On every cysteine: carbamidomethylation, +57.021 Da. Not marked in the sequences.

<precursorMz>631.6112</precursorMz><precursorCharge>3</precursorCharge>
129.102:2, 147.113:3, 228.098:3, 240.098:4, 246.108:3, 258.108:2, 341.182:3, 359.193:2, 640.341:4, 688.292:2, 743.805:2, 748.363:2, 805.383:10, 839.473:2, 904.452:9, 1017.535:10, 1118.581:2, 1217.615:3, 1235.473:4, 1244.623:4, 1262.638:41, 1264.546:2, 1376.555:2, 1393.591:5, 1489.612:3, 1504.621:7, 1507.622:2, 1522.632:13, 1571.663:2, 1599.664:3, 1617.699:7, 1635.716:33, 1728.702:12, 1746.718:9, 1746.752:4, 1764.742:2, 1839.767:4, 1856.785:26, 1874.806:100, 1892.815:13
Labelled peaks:
147.11  y1
640.34  y5
839.47  y7
1264.55  y10
1393.59  y11
1522.63  y12
1635.72  y13
258.11  b2
1746.72  b14
129.10  y1-18
1376.56  y11-17
688.29  y11-18^2+
1504.62  y12-18
1746.75  y14-17
240.10  b2-18
1235.47  b10-18
1599.66  b13-18
1728.70  b14-18
1892.82  p
Putative IDs:
* EQLEEEEEAKHNLEK + a calcium ion in place of two protons (+37.947 Da) (site open), strong, 90%
From protein: Myosin-9 (MYH9, P35579)
Location: 1343-1357
Taxon: Homo sapiens
Measured neutral mass: 1891.812 Da

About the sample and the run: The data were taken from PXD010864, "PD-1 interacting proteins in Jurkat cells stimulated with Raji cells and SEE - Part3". Taxonomy: Homo sapiens. Conditions of this sample: strain: Jurkat T cells with Raji B cells; material: cell lysate; extract: Strep-Tactin affinity purification of PD-1 complexes. The digesting enzyme was trypsin. What were the spectra measured on? Orbitrap Fusion Lumos. Processing: isotope clusters collapsed and converted to charge 1; other peaks left as measured.